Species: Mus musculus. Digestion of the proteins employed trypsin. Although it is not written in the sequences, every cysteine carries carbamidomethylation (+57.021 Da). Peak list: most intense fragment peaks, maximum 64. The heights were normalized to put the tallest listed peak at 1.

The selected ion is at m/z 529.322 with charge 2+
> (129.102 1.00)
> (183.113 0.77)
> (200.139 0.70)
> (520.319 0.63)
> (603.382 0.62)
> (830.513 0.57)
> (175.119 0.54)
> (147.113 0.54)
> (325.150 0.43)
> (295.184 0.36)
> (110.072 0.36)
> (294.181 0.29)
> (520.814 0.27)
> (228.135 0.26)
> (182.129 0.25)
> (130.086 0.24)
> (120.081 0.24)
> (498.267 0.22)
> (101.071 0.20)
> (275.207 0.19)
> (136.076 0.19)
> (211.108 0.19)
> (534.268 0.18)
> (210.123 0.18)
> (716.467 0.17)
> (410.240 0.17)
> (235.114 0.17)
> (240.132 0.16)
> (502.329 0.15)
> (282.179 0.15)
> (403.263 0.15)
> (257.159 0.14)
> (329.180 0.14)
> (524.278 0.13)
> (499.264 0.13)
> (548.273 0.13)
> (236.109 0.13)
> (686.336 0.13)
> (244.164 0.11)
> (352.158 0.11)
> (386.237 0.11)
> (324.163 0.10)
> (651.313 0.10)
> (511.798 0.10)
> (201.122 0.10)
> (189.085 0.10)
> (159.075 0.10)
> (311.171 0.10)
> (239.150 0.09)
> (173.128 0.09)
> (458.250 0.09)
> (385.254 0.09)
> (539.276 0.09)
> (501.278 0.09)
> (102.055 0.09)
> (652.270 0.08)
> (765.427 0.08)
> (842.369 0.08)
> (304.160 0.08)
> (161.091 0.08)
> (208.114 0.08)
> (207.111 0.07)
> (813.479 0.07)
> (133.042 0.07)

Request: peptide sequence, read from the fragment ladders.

The uncharged mass of the precursor at m/z 529.322 (2+) is 1056.629 Da.

In the y series, reading runs from the C-terminus and begins at water plus a proton (19.018):
y1 147.113: +128.095 = K
y2 275.207: +128.094 = K
y3 403.263: +128.056 = Q
y4 502.329: +99.066 = V
y5 603.382: +101.053 = T
y6 716.467: +113.085 = L/I
y7 830.513: +114.046 = N
Difference between MH+ and the last y ion: 227.12 = perhaps A + R, or L/I + N, or Q + V (order unknown)

What the steps support is [gap 227.12]NLTVQKK; they leave the rest open. Any L could be I.

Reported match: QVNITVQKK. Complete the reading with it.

- QV: calculated 227.127, observed 227.12
Its calculated mass is 1056.629 Da, and the precursor gives 1056.629.

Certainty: almost certain, 99%
Interpreted peaks:
- 101.071: a(1)
- 129.102: y(1)-H2O
- 130.086: y(1)-NH3
- 147.113: y(1)
- 173.128: internal-TV-CO
- 183.113: internal-TV-H2O
- 200.139: a(2)
- 201.122: internal-TV
- 210.123: b(2)-H2O
- 211.108: b(2)-NH3
- 228.135: b(2)
- 257.159: internal-QK
- 275.207: y(2)
- 311.171: internal-NIT-H2O
- 324.163: b(3)-H2O
- 325.150: b(3)-NH3
- 329.180: internal-NIT
- 385.254: y(3)-H2O
- 386.237: y(3)-NH3
- 403.263: y(3)
- 502.329: y(4)
- 520.319: prec-H2O²⁺
- 520.814: prec-NH3²⁺
- 539.276: b(5)-NH3
- 603.382: y(5)
- 716.467: y(6)
- 765.427: b(7)-H2O
- 813.479: y(7)-NH3
- 830.513: y(7)